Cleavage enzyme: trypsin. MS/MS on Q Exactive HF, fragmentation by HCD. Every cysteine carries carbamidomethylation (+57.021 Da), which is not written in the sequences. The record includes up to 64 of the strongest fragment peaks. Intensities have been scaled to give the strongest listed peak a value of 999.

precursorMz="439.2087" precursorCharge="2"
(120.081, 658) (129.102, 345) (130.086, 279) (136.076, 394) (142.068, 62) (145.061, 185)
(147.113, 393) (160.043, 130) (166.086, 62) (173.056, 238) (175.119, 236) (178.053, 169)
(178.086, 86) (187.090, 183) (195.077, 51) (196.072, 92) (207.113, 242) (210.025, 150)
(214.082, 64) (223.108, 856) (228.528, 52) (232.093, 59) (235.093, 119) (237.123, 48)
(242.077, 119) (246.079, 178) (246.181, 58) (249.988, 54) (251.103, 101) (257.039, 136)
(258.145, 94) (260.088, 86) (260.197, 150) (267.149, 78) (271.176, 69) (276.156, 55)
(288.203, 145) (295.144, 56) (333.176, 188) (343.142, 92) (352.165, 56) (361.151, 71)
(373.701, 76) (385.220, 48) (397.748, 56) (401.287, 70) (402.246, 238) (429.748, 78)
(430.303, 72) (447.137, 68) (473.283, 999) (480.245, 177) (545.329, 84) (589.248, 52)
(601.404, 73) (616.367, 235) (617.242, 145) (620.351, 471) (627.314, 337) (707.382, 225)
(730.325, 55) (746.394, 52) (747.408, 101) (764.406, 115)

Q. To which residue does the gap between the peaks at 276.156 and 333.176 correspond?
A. The separation is 57.020, consistent with glycine (G) at residue mass 57.021.

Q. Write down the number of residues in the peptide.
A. Number of residues: 7.

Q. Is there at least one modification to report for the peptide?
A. No modification to report.

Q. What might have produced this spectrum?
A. SYFFGEK
Match probability: 98%

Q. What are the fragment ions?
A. 147.113 y1; 276.156 y2; 333.176 y3; 480.245 y4; 627.314 y5; 251.103 b2; 129.102 y1-H2O; 130.086 y1-NH3; 258.145 y2-H2O; 223.108 a2; 352.165 int(FFG); 120.081 Imm-F; 136.076 Imm-Y

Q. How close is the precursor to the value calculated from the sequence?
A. Theoretical m/z 439.2082; mass error +1.2 ppm.

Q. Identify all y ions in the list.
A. y1, y2, y3, y4 and y5.

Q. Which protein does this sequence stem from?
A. NACHT, LRR and PYD domains-containing protein 9 (NLRP9, Q7RTR0), residues 308 to 314.

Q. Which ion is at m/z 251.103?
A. m/z 251.103 represents b2, namely the first 2 residues (SY), charge 1+.